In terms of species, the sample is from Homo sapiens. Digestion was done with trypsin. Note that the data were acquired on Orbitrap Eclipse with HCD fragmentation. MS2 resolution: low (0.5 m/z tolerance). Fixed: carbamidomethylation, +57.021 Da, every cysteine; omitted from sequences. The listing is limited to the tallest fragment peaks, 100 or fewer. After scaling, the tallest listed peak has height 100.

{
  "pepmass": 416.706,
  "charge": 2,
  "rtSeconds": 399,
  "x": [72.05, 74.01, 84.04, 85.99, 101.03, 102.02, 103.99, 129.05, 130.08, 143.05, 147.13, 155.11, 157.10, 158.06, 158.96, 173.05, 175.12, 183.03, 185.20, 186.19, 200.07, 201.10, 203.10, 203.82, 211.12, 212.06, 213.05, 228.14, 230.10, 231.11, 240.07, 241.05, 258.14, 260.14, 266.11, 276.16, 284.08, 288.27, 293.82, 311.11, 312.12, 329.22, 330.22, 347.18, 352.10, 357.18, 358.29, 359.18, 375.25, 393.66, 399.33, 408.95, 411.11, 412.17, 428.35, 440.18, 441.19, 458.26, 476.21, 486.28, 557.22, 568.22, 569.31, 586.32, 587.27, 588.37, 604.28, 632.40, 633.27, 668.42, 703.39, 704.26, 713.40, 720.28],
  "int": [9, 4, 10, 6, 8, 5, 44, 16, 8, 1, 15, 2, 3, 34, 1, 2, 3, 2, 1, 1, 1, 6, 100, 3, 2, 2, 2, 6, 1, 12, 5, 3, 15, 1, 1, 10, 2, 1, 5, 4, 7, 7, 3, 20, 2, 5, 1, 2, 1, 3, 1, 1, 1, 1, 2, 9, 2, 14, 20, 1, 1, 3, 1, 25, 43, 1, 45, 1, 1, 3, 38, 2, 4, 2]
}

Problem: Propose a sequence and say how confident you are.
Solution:
1. QEVEAEK (0.99)

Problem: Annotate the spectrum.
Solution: 347.18 (y3) | 476.21 (y4) | 129.05 (y1-H2O) | 147.13 (y1) | 258.14 (b2) | 458.26 (y4-H2O or a4) | 276.16 (y2) | 72.05 (imm(V)) | 101.03 (a1) | 240.07 (b2-H2O) | 357.18 (b3) | 668.42 (b6-H2O) | 358.29 (b3 M+1)

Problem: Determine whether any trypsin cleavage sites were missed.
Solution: It has none.

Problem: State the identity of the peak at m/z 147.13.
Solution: You are looking at y1 at m/z 147.13, which corresponds to the last residue (K), charge 1+.